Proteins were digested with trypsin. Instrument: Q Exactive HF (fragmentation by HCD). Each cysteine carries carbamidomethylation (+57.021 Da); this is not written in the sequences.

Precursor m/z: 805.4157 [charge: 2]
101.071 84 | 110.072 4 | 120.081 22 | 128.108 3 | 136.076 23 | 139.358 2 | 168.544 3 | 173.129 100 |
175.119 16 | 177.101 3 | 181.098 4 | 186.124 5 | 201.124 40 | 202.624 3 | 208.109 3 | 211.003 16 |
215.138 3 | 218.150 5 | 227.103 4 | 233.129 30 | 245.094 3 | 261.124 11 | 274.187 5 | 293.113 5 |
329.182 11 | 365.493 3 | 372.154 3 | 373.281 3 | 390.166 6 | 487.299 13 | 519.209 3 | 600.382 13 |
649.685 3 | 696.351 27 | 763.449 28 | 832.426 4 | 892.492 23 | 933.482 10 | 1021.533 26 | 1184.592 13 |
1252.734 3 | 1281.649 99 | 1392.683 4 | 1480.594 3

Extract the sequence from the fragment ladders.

The neutral mass is 1608.817 Da for the 2+ precursor at m/z 805.4157.

Starting from water plus a proton (19.018), the y series reads from the C-terminus:
y1 175.119: +156.101 = R
y2 274.187: +99.068 = V
y4 487.299: +213.112 = possibly G + R, or N + V (order not shown)
y5 600.382: +113.083 = L/I
y6 763.449: +163.067 = Y
y7 892.492: +129.043 = E
y8 1021.533: +129.041 = E
y9 1184.592: +163.059 = Y
y10 1281.649: +97.057 = P
The gap from the last y ion to the whole peptide (MH+) is 328.18, which corresponds to residues left unassigned

b ladder from the N-terminus, baseline proton = 1.007:
b2 201.124: +200.117 = possibly L/I + S, or T + V (order not shown)
b3 329.182: +128.058 = Q

Together the steps give <200.117>QPYEEYL<213.112>VR, with each open stretch written as its mass. Read L as L or I.

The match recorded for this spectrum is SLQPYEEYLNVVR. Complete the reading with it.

- SL: calculated 200.116, observed 200.117
- NV: calculated 213.111, observed 213.112
The peptide's calculated mass is 1608.815 Da.

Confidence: 99%
Fragment assignments:
immonium Q 101.071
immonium Y 136.076
a_2 173.129
y_1 175.119
b_2 201.124
internal PY-CO 233.129
internal PY 261.124
y_2 274.187
internal YE 293.113
b_3 329.182
internal PYE-H2O 372.154
internal PYE 390.166
y_4 487.299
internal PYEE 519.209
y_5 600.382
y_11-H2O^2+ 696.351
y_6 763.449
y_7 892.492
y_8 1021.533
y_9 1184.592
y_10 1281.649
y_11-NH3 1392.683